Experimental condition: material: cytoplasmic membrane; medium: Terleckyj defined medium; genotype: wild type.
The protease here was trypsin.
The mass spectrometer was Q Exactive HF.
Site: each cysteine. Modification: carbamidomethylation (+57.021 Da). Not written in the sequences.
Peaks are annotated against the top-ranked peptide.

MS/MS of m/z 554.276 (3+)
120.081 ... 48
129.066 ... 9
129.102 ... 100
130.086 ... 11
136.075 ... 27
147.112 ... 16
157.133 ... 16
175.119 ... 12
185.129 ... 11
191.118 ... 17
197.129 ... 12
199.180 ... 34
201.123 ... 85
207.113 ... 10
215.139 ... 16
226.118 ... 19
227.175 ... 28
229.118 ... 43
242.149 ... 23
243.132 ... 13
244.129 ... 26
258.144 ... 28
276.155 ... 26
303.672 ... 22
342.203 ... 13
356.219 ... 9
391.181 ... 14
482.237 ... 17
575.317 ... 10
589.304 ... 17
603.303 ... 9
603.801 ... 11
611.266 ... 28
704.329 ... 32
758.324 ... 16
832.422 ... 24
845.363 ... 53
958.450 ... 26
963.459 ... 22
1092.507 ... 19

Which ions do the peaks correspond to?
- 129.10: y1-H2O
- 845.36: y7
- 120.08: F immonium
- 258.14: y2-H2O
- 611.27: y5
- 136.08: Y immonium
- 276.16: y2
- 958.45: y8
- 242.15: b3
- 147.11: y1
- 391.18: y3
- 130.09: y1-NH3
- 129.07: b2

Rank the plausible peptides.
1. GAIAFDKISFGYDEK | very likely, 90%